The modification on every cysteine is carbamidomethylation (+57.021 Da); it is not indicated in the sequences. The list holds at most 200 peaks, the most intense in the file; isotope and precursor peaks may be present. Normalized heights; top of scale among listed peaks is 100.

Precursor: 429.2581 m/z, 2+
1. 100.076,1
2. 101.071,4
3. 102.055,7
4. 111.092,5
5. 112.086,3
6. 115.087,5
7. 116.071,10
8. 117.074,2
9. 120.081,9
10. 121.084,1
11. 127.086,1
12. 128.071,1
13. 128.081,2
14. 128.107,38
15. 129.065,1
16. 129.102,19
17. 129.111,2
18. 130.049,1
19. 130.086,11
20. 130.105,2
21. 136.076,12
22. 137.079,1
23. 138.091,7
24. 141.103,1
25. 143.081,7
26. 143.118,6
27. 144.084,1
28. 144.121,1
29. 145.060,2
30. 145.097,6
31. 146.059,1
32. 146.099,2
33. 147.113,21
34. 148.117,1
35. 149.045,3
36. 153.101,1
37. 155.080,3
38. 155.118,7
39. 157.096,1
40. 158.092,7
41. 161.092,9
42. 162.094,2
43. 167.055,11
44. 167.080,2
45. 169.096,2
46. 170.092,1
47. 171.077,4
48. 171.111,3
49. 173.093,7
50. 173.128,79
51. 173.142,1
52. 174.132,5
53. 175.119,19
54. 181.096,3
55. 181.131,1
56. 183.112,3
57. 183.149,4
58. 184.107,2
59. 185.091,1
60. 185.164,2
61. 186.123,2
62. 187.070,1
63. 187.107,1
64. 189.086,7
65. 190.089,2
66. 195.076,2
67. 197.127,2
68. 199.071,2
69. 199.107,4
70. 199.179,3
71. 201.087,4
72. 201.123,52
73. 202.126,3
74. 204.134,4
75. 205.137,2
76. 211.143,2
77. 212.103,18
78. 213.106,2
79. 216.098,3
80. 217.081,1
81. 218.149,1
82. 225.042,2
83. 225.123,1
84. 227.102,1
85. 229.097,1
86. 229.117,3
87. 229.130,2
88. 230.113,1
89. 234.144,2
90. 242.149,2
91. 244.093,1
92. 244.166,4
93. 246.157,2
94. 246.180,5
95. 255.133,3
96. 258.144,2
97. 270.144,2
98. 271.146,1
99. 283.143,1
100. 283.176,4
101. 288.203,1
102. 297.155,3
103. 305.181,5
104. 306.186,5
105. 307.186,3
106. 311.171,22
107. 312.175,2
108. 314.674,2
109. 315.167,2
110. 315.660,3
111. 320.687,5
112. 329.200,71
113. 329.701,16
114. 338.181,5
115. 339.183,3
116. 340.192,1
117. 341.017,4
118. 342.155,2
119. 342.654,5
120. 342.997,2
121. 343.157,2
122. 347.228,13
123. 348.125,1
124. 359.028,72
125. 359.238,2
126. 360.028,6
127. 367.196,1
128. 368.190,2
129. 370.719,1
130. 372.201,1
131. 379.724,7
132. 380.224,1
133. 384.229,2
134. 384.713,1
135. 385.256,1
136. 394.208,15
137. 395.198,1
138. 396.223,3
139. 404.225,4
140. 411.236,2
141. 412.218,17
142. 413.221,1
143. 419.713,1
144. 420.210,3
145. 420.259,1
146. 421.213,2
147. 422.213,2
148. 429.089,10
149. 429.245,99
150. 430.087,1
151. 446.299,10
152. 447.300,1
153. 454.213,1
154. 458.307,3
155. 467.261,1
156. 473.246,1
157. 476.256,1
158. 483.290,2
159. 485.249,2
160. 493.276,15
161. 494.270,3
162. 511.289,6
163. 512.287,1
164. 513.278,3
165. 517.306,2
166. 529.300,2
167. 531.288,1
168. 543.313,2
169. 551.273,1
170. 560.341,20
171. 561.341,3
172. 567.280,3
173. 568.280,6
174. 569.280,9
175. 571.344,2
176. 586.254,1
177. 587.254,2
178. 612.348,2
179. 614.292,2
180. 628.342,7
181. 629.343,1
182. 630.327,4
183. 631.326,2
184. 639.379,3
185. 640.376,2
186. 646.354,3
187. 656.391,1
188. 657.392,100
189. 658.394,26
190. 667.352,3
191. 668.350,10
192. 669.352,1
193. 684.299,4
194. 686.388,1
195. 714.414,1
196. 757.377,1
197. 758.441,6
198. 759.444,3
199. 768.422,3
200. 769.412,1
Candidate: VTPNVTVK
Certainty: 99%
Could also be: none close
Backbone bonds with an ion: 7 of 7; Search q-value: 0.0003; Neutral mass: 856.502 Da
Interpreted peaks: 129.102: y1-H2O, 130.086: y1-NH3, 147.113: y1, 148.117: y1 13C, 171.111: int. TP-CO, 173.128: a2, 174.132: a2 13C, 181.096: int. TP-H2O, 183.112: b2-H2O, 184.107: int. PN-CO, 199.107: int. TP, 201.123: b2, 202.126: b2 13C, 212.103: int. PN, 213.106: int. PN 13C, 246.180: y2, 297.155: int. NVT-H2O, 311.171: int. PNV, 312.175: int. PNV 13C, 315.167: int. NVT, 320.687: y6-NH3++, 329.200: y6++, 329.701: y6++ 13C, 347.228: y3, 370.719: y7-H2O++, 379.724: y7++, 380.224: y7++ 13C, 394.208: b4-H2O, 412.218: b4, 413.221: b4 13C, 446.299: y4, 447.300: y4 13C, 483.290: a5, 493.276: b5-H2O, 511.289: b5, 543.313: y5-NH3, 560.341: y5, 561.341: y5 13C, 639.379: y6-H2O, 657.392: y6, 658.394: y6 13C, 758.441: y7, 759.444: y7 13C

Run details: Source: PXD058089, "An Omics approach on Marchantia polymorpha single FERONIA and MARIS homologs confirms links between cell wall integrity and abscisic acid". Species sampled: Marchantia polymorpha. The sample: run type: fraction series; material: thallus with rhizoids; pooled conditions: Tak-1, Tak-2, Mpfer-1, Mpmri-1; extract: strong cation exchange fractionation; fraction: SCX fraction 5. Proteins were cut into peptides with trypsin. Mass spectrometer Q Exactive Plus, fragmentation HCD.